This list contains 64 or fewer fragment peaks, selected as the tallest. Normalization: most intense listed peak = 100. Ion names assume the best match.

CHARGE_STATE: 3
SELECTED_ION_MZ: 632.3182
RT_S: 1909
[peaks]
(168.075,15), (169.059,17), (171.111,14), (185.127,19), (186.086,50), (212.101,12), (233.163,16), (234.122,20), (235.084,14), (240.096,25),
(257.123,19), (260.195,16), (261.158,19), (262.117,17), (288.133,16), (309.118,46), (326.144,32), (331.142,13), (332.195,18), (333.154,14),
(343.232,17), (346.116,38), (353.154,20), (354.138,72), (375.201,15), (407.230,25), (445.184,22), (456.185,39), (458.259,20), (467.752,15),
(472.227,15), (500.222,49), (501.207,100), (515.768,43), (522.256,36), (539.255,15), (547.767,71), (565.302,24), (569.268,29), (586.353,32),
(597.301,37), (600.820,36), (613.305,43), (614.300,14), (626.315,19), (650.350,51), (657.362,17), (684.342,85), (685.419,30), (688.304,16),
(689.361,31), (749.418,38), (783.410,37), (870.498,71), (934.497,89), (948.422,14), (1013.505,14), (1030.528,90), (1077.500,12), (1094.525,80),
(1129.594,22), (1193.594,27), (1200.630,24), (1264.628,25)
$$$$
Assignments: 260.195 y2, 407.230 y3, 522.256 y4, 650.350 y5, 749.418 y6, 934.497 y8, 467.752 y8^2, 1094.525 y9, 547.767 y9^2, 1193.594 y10, 597.301 y10^2, 1264.628 y11, 689.361 y12^2, 186.086 b2, 257.123 b3, 343.232 y3-CH4SO, 458.259 y4-CH4SO, 586.353 y5-CH4SO, 685.419 y6-CH4SO, 870.498 y8-CH4SO, 1030.528 y9-CH4SO, 1077.500 y9-NH3, 515.768 y9-CH4SO^2, 539.255 y9-NH3^2, 1129.594 y10-CH4SO, 565.302 y10-CH4SO^2, 1200.630 y11-CH4SO, 657.362 y12-CH4SO^2, 168.075 b2-H2O, 169.059 b2-NH3, 240.096 b3-NH3, 353.154 b4-H2O, 354.138 b4-NH3, 500.222 b5-H2O, 501.207 b5-NH3, 613.305 b6-H2O, 684.342 b7-H2O, 783.410 b8-H2O, 626.315 prec-H2O^3, 171.111 int. AV, 185.127 int. LA, 233.163 int. FL-CO, 234.122 int. NF-CO, 261.158 int. FL, 262.117 int. NF, 331.142 int. AVC(+57.02), 332.195 int. FLA, 333.154 int. ANF, 346.116 int. C(+57.02)GQ, 375.201 int. NFL, 445.184 int. VC(+57.02)GQ
Likeliest peptide: QGANFLAVC(+57.02)GQVKDM(+15.99)LK, 0.99
Modifications: carbamidomethylation on C9 and oxidation on M15
Bond coverage: 12 of 16
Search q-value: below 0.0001
Organism: Flavobacterium johnsoniae
Precursor neutral mass: 1893.933 Da
Order not shown by the fragments: Q1-G2, N4-F5, G10-Q11, L16-K17

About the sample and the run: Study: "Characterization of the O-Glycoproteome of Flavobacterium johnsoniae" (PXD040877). Sample from Flavobacterium johnsoniae UW101. Proteins were proteolysed with trypsin. Acquisition was done on Orbitrap Fusion Lumos.